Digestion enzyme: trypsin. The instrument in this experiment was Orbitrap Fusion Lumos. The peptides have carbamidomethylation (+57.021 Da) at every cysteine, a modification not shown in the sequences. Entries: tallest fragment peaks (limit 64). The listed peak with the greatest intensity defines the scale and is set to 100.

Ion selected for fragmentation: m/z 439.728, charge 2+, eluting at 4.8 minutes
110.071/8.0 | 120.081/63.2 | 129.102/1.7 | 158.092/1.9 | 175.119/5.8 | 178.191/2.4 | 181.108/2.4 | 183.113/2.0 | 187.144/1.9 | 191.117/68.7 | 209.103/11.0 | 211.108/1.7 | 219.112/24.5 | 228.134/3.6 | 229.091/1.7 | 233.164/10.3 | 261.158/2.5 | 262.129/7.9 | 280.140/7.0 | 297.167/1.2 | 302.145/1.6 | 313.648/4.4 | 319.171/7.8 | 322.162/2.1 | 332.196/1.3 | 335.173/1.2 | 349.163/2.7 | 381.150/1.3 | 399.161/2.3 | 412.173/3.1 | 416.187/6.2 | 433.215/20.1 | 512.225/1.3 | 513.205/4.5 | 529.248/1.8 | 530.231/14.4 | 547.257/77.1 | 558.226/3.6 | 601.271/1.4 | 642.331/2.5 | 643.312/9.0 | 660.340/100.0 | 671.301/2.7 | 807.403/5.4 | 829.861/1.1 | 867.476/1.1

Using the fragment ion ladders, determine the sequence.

The precursor ion at m/z 439.728 carries charge 2+, so its neutral mass is 877.441 Da.

y series, read from the C-terminus, beginning at water plus a proton (19.018):
y1 175.119: +156.101 = R
y3 319.171: +144.052 = a mass that would fit G + S
y4 433.215: +114.044 = N
y5 547.257: +114.042 = N
y6 660.340: +113.083 = L/I
y7 807.403: +147.063 = F
The gap from the last y ion to the whole peptide (MH+) is 71.05, which corresponds to A

b series | from N-terminus | start H+ (1.007):
b2 219.112: +218.105 = a mass that would fit A + F
b3 332.196: +113.084 = L/I

What the steps support is AFLNN[gap 144.052]R; they leave the rest open. L is written for L/I.

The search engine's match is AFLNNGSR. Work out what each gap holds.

- GS: calculated 144.053, observed 144.052
Its calculated mass is 877.441 Da, and the precursor gives 877.441.

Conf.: 99%
Ion assignments: 660.340 = y6+, 547.257 = y5+, 191.117 = a2+, 120.081 = imm F, 219.112 = b2+, 433.215 = y4+, 530.231 = y5-NH3+, 233.164 = FL-CO internal, 643.312 = y6-NH3+, 319.171 = y3+, 416.187 = y4-NH3+, 175.119 = y1+, 807.403 = y7+, 228.134 = LN internal, 261.158 = FL internal, 642.331 = y6-H2O+, 322.162 = y6-NH3++, 158.092 = y1-NH3+, 529.248 = y5-H2O+, 229.091 = NN internal, 302.145 = y3-NH3+, 332.196 = b3+